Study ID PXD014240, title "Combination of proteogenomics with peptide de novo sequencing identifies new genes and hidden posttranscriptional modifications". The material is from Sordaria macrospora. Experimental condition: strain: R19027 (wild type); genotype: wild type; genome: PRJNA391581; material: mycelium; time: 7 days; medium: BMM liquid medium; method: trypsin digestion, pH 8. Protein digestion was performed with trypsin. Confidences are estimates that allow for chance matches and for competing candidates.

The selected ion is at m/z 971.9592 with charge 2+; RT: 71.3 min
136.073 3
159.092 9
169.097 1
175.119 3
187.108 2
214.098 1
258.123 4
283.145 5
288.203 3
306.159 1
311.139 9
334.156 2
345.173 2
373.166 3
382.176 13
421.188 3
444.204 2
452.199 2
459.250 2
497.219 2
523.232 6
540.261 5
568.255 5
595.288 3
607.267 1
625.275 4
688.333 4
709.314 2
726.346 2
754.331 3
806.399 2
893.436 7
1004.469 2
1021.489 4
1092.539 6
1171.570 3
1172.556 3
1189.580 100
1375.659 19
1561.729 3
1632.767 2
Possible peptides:
- FYAWWPAQSSNTSEIR: 99%
Chemical formula: C90H123N23O26
Explained intensity: 90%
Species: Sordaria macrospora
Observed mass: 1941.904 Da
Peaks accounted for: {"y11": 1189.580, "y12": 1375.659, "b3": 382.176, "immonium W": 159.092, "b2": 311.139, "y8": 893.436, "y10": 1092.539, "b4": 568.255, "a4": 540.261, "a2": 283.145, "y9": 1021.489, "int AW": 258.123, "y12(2+)": 688.333, "b5": 754.331, "y11-NH3": 1172.556, "immonium Y": 136.073, "y1": 175.119, "y2": 288.203, "int YAW": 421.188, "y13": 1561.729, "y11(2+)": 595.288, "int WW": 373.166, "y11-H2O": 1171.570, "int AWW": 444.204, "y9-NH3": 1004.469, "int WW-CO": 345.173, "y7": 806.399, "y14": 1632.767, "int YAWW": 607.267, "int PA": 169.097}